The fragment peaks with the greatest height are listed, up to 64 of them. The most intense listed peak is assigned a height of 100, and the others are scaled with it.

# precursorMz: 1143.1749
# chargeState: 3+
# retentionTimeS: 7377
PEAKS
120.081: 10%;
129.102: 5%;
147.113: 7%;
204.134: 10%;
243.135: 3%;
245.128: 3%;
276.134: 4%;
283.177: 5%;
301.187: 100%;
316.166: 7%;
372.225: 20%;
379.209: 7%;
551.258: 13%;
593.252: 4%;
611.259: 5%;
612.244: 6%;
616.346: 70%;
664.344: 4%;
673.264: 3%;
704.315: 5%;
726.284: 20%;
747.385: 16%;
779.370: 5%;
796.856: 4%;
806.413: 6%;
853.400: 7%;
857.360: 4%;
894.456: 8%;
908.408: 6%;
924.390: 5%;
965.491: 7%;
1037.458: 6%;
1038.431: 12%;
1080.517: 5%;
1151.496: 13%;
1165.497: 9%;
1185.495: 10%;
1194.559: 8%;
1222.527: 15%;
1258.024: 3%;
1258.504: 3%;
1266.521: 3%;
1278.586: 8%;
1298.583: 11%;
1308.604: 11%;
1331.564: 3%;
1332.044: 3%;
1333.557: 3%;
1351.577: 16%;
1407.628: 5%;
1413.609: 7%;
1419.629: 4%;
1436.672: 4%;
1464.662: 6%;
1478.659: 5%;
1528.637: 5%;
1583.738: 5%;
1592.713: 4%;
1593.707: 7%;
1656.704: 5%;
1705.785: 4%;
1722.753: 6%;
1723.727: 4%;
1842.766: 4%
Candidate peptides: {"KADYQTVDDEIEANIEEIEANEEDIGDGFR": "very likely, 90%"}
Modified residues: none
Monoisotopic mass: 3426.5223 Da
Precursor error: -5.7 ppm
Intensity explained: 30%
Bonds covered: 18 of 29
Species: Rattus norvegicus
Order not shown by the fragments: K1-V7, D8-E10, G26-D27, G28-R30
Labelled peaks: 120.081 is imm F, 276.134 is y5++, 379.209 is y3, 551.258 is y5, 664.344 is y6, 704.315 is b12++, 779.370 is y7, 796.856 is b14++, 806.413 is b7, 853.400 is b15++, 908.408 is y8, 1037.458 is y9, 1151.496 is y10, 1165.497 is b10, 1222.527 is y11, 1278.586 is b11, 1333.557 is y12-H2O, 1351.577 is y12, 1407.628 is b12, 1464.662 is y13, 1478.659 is b13, 1592.713 is b14, 1593.707 is y14, 1705.785 is b15, 1722.753 is y15

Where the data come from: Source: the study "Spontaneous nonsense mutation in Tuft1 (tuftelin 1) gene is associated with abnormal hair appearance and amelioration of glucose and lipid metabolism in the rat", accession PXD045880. Species of origin: Rattus norvegicus. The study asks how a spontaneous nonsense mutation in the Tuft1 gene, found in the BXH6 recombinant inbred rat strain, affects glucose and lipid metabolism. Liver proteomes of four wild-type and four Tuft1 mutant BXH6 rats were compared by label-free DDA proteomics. Experimental condition: strain: BXH6 recombinant inbred; material: liver; genotype: Tuft1 nonsense mutant. The protease used was trypsin. MS2 spectra: HCD, acquired on Orbitrap Exploris 480.